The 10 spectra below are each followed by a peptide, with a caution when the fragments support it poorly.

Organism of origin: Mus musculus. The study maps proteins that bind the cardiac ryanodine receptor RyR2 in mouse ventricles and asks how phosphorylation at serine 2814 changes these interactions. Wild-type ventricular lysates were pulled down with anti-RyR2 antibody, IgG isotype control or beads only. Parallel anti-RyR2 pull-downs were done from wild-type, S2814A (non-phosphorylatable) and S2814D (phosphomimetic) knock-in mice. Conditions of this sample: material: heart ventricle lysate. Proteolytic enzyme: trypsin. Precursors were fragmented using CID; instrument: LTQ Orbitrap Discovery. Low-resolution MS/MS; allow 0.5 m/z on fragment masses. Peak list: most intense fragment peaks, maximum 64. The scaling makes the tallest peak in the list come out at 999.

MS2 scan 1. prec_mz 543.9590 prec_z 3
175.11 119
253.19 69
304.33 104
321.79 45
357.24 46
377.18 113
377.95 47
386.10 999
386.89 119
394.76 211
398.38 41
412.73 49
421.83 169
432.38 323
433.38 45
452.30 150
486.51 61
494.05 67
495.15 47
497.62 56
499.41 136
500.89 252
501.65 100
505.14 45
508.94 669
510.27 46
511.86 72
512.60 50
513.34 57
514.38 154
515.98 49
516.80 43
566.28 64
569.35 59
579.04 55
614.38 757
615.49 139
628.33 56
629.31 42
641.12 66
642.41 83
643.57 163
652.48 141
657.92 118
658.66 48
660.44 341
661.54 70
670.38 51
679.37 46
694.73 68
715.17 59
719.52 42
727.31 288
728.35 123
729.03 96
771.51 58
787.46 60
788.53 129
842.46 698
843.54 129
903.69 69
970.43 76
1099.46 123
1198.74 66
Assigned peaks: 614.38 -> b(5), 842.46 -> b(7), 508.94 -> y(8)++, 660.44 -> y(5), 432.38 -> y(3), 727.31 -> b(6), 394.76 -> y(6)++, 421.83 -> b(7)++, 643.57 -> y(11)-H2O++ or y(5)-NH3, 514.38 -> y(4)-NH3, 452.30 -> y(7)++, 652.48 -> y(11)++, 615.49 -> b(5) M+1, 499.41 -> b(4), 788.53 -> y(6), 843.54 -> b(7) M+1, 1099.46 -> b(9), 175.11 -> y(1), 304.33 -> y(2), 642.41 -> y(5)-H2O, 970.43 -> b(8), 661.54 -> y(5) M+1, 903.69 -> y(7), 1198.74 -> b(10), 566.28 -> y(9)++, 513.34 -> y(4)-H2O, 433.38 -> y(3) M+1, 398.38 -> b(3)
Potential peptides: {"[Carbamidomethyl]-LRATDLDQEVKER": 0.70}

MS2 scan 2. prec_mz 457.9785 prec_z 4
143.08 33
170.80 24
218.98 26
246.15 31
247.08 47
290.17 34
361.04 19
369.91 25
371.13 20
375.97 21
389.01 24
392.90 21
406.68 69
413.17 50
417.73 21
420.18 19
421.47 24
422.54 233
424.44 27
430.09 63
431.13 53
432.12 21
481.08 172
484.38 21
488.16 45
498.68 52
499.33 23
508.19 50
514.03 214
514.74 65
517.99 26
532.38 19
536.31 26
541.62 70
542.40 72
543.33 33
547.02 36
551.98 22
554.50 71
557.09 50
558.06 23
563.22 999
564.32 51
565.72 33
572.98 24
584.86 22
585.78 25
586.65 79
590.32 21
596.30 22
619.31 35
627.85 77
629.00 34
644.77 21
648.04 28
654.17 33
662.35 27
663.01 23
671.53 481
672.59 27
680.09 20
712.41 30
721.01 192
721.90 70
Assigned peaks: 563.22 -> y(9)++ or y(14)+++, 671.53 -> y(11)++, 514.03 -> y(13)+++, 721.01 -> y(12)++, 481.08 -> y(12)+++, 488.16 -> b(5), 290.17 -> b(3), 143.08 -> b(2), 246.15 -> y(2)
Potential peptides: {"AAM[Oxidation]VVSEEDHLKAE[Carbamidomethyl]AR": 0.40, "AAM[Oxidation]VVSEEDH[Carbamidomethyl]LKAEAR": 0.15, "AAM[Oxidation]VVSEED[Carbamidomethyl]HLKAEAR": 0.10, "AAM[Oxidation]VVSEEDHLK[Carbamidomethyl]AEAR": 0.05}

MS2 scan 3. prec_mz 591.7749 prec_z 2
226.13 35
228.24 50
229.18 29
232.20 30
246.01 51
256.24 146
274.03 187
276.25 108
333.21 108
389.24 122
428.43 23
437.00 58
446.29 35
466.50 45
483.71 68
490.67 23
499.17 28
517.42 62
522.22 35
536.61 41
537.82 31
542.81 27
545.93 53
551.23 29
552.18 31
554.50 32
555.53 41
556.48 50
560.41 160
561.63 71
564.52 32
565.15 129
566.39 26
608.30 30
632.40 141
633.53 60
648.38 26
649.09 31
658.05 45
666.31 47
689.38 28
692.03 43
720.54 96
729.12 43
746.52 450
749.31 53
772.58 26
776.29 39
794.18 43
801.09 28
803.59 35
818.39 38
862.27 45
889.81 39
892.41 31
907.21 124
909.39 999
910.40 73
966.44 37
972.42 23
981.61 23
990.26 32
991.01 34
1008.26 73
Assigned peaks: 909.39 -> y(7), 746.52 -> y(6), 274.03 -> b(2), 256.24 -> b(2)-H2O, 632.40 -> y(5), 907.21 -> b(7), 389.24 -> y(3), 276.25 -> y(2), 910.40 -> y(7) M+1, 517.42 -> y(4), 633.53 -> y(5) M+1, 246.01 -> a(2), 666.31 -> b(5), 794.18 -> b(6), 776.29 -> b(6)-H2O, 892.41 -> y(7)-NH3, 551.23 -> b(4)
Potential peptides: {"[Carbamidomethyl]-SEYNDQLTR": 0.65, "SE[Carbamidomethyl]YNDQLTR": 0.05}

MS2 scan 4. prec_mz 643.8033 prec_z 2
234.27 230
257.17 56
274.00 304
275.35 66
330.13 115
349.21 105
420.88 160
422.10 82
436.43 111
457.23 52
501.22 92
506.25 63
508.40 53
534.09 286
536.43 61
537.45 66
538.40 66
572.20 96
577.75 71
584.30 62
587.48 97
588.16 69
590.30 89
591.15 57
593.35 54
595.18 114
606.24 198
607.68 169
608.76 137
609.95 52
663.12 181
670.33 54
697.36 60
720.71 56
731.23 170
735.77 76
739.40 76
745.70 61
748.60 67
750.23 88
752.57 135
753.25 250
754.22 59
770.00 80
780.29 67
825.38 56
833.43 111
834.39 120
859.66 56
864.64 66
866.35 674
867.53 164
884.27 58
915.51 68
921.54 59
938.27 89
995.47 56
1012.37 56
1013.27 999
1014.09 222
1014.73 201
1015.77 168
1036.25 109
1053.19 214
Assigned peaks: 1013.27 -> y(9), 866.35 -> y(8), 274.00 -> b(2), 534.09 -> b(4), 753.25 -> y(7), 234.27 -> y(2), 1014.09 -> y(9) M+1, 1053.19 -> b(9), 606.24 -> y(6)-H2O, 663.12 -> b(5), 867.53 -> y(8) M+1, 420.88 -> b(3), 1036.25 -> b(9)-NH3, 349.21 -> y(3), 587.48 -> y(10)++, 938.27 -> b(8), 750.23 -> b(6), 506.25 -> a(4), 754.22 -> y(7) M+1, 995.47 -> y(9)-H2O
Potential peptides: {"LC[Carbamidomethyl]FLESTSN[Deamidated]SK": 0.98}
Mass error: +4.7 ppm; Matched intensity: 55%; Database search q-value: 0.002; Residues whose order the peaks leave open: T7-S8, S10-K11

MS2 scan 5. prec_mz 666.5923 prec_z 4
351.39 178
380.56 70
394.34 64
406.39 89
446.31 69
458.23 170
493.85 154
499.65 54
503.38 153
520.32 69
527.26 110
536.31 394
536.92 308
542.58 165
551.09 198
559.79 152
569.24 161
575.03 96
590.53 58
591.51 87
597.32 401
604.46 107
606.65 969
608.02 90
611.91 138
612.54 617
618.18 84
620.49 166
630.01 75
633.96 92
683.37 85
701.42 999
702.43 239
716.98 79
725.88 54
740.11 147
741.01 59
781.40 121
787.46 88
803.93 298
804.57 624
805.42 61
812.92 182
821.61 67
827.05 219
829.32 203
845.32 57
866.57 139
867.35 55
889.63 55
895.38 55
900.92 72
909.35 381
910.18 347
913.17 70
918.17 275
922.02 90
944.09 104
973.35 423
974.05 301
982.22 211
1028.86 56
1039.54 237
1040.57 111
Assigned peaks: 701.42 -> y(7), 612.54 -> b(16)+++, 803.93 -> b(14)-H2O++, 918.17 -> b(16)++, 702.43 -> y(7) M+1, 1039.54 -> y(10), 827.05 -> y(22)+++, 982.22 -> b(17)++, 829.32 -> y(8), 812.92 -> b(14)++, 351.39 -> y(7)++, 542.58 -> b(14)+++, 503.38 -> y(5), 559.79 -> b(10)++, 866.57 -> y(16)++, 781.40 -> y(21)+++, 1040.57 -> y(10) M+1, 604.46 -> y(6), 787.46 -> b(7)-NH3, 683.37 -> y(7)-H2O, 716.98 -> y(13)++, 520.32 -> y(10)++, 446.31 -> y(4), 1028.86 -> y(19)++
Potential peptides: {"QGHREPVQGEIAH[Carbamidomethyl]QPLQPTGPSSR": 0.70}

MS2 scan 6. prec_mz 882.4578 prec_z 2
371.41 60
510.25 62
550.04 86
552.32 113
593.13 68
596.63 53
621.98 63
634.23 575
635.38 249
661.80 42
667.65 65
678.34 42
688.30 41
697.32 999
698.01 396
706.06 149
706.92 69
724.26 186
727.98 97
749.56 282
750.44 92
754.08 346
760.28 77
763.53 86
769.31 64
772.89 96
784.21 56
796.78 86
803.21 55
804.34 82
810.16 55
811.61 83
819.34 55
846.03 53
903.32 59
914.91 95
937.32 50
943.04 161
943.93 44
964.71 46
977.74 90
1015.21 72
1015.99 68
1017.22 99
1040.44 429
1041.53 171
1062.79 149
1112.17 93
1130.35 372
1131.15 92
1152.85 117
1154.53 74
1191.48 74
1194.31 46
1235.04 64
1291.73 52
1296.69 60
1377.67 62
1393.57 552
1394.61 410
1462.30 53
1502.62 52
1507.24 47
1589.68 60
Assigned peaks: 697.32 -> y(11)++, 634.23 -> y(5), 1393.57 -> y(11), 1040.44 -> y(8), 1394.61 -> y(11) M+1, 1130.35 -> b(10), 754.08 -> y(12)++, 749.56 -> y(6), 635.38 -> y(5) M+1, 724.26 -> b(7), 1041.53 -> y(8) M+1, 750.44 -> y(6) M+1, 1131.15 -> b(10) M+1, 804.34 -> y(13)++, 593.13 -> b(6)-H2O, 1296.69 -> y(10)
Potential peptides: {"GVTLPE[Methyl]LYQDPAYQR": 0.90}
Mass error: +6.8 ppm; Matched intensity: 56%; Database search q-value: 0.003; Residues whose order the peaks leave open: G1-V2, E6-L7, Y8-Q9, P11-R15

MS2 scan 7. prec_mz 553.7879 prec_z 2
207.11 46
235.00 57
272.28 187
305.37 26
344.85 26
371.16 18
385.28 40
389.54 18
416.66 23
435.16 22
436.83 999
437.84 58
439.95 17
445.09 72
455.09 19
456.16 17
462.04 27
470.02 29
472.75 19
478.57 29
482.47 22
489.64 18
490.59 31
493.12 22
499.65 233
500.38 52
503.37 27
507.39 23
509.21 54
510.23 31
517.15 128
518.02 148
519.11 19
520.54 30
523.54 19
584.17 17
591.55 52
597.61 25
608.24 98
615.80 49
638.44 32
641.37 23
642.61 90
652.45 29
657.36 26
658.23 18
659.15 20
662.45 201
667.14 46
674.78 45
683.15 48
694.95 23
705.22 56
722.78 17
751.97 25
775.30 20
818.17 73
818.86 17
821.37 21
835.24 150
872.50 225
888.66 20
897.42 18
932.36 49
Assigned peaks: 436.83 -> y(7)++, 872.50 -> y(7), 662.45 -> y(5), 272.28 -> y(2), 835.24 -> b(7), 608.24 -> b(5), 445.09 -> b(4), 235.00 -> b(2), 705.22 -> b(6)-NH3, 932.36 -> b(8), 207.11 -> a(2), 385.28 -> y(3), 775.30 -> y(6)
Potential peptides: {"M[Dioxidation]APLYNLPR": 0.90}
Mass error: +2.0 ppm; Matched intensity: 53%; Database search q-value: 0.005; Residues whose order the peaks leave open: M1-A2

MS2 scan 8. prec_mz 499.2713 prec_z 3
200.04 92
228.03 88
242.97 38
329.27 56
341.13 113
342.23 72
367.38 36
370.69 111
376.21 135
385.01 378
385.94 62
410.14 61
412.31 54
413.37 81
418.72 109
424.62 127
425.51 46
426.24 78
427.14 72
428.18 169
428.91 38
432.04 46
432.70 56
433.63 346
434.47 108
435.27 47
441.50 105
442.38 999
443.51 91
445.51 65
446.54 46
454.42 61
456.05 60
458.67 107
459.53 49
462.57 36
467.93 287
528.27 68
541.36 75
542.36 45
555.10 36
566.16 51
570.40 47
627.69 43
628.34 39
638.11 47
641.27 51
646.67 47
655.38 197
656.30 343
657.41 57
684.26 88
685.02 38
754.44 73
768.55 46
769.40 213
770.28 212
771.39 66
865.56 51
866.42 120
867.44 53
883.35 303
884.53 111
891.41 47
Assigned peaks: none made
Potential peptides: no confident match

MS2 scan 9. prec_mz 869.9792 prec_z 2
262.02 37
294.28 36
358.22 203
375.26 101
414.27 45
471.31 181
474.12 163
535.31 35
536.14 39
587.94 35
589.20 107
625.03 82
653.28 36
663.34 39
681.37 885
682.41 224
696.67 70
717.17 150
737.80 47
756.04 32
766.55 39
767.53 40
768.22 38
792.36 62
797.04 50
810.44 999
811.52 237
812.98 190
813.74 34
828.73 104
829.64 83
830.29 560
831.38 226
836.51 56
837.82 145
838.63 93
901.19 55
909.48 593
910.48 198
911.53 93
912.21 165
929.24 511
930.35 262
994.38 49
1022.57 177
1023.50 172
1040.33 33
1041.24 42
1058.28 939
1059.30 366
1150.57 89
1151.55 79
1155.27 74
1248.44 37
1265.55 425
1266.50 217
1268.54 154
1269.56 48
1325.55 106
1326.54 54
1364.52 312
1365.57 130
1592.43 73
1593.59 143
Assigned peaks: 810.44 -> y(8), 1058.28 -> b(9), 681.37 -> y(7), 909.48 -> y(9), 830.29 -> b(7), 929.24 -> b(8), 1265.55 -> y(12), 1059.30 -> b(9) M+1, 1364.52 -> y(13), 930.35 -> b(8) M+1, 811.52 -> y(8) M+1, 831.38 -> b(7) M+1, 682.41 -> y(7) M+1, 1266.50 -> y(12) M+1, 910.48 -> y(9) M+1, 471.31 -> y(5), 1022.57 -> y(10), 912.21 -> b(8)-NH3, 474.12 -> b(4), 1268.54 -> b(11), 717.17 -> b(6), 1365.57 -> y(13) M+1, 589.20 -> b(5), 1325.55 -> b(12), 375.26 -> b(3), 1150.57 -> y(11), 1151.55 -> y(11) M+1, 1155.27 -> b(10), 792.36 -> y(8)-H2O, 1326.54 -> b(12) M+1, 1269.56 -> b(11) M+1, 414.27 -> y(4), 1041.24 -> b(9)-NH3, 663.34 -> y(7)-H2O, 262.02 -> b(2), 1248.44 -> y(12)-NH3, 1040.33 -> b(9)-H2O
Potential peptides: {"[Carbamidomethyl]-M[Oxidation]GLVDQLVEPLGPGIK": 0.85}
Mass error: +5.9 ppm; Matched intensity: 81%; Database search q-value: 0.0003; Residues whose order the peaks leave open: M1-G2, P13-K16

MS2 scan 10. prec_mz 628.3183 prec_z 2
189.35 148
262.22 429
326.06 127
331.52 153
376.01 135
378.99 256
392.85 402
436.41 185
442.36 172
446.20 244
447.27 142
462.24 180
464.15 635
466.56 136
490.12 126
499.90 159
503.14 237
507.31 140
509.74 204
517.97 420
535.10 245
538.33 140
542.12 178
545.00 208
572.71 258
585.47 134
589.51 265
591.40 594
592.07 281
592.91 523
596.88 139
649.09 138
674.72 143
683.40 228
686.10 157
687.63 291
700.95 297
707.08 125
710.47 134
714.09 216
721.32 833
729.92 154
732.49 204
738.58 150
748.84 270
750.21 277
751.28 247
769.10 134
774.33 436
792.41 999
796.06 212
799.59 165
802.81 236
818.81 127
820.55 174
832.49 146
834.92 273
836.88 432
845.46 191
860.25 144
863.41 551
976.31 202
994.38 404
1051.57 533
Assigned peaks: 792.41 -> y(8), 721.32 -> y(7), 464.15 -> b(4), 863.41 -> y(9), 1051.57 -> y(11), 262.22 -> b(2), 994.38 -> y(10), 392.85 -> b(3), 378.99 -> y(3), 535.10 -> b(5), 446.20 -> b(4)-H2O, 507.31 -> y(5) or a(5)
Potential peptides: {"[Carbamidomethyl]-FGMAATLAGTMK": 0.85}
Mass error: +9.5 ppm; Matched intensity: 34%; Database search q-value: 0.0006; Residues whose order the peaks leave open: T6-G9, T10-K12